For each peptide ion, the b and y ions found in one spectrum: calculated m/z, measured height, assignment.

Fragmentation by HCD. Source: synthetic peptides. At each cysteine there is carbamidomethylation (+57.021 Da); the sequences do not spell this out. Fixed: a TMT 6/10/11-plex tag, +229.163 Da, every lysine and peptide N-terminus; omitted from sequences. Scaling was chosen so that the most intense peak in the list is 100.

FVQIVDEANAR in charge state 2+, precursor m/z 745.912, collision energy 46
175.119	69	y(1)
246.156	18	y(2)
360.199	8	y(3)
377.239	94	b(1)
431.236	41	y(4)
476.307	57	b(2)
560.279	68	y(5)
604.366	100	b(3)
675.306	9	y(6)
717.450	31	b(4)
774.374	7	y(7)
816.518	6	b(5)
887.458	5	y(8)
931.545	17	b(6)
1015.517	3	y(9)
1060.588	4	b(7)
1114.585	4	y(10)

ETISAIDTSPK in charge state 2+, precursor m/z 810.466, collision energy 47
359.213	100	b(1)
376.276	32	y(1)
460.260	85	b(2)
473.328	75	y(2)
560.361	11	y(3)
573.345	29	b(3)
660.377	46	b(4)
731.414	23	b(5)
776.435	3	y(5)
844.498	4	b(6)
959.525	11	b(7)

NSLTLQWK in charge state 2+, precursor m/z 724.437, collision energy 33
344.213	54	b(1)
376.276	77	y(1)
431.245	50	b(2)
544.329	53	b(3)
562.355	86	y(2)
645.377	67	b(4)
690.414	67	y(3)
758.461	51	b(5)
803.498	44	y(4)
886.520	100	b(6)
904.545	62	y(5)
1017.629	32	y(6)
1072.599	27	b(7)
1104.661	44	y(7)

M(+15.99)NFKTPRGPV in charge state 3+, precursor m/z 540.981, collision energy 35
215.139	71	y(2)
272.160	39	y(3)
377.206	6	b(1)
428.262	16	y(4)
491.249	10	b(2)
492.314	19	y(7)^2+
498.291	42	b(4)^2+
525.314	61	y(5)
548.815	77	b(5)^2+
565.848	32	y(8)^2+
622.869	100	y(9)^2+
626.362	16	y(6)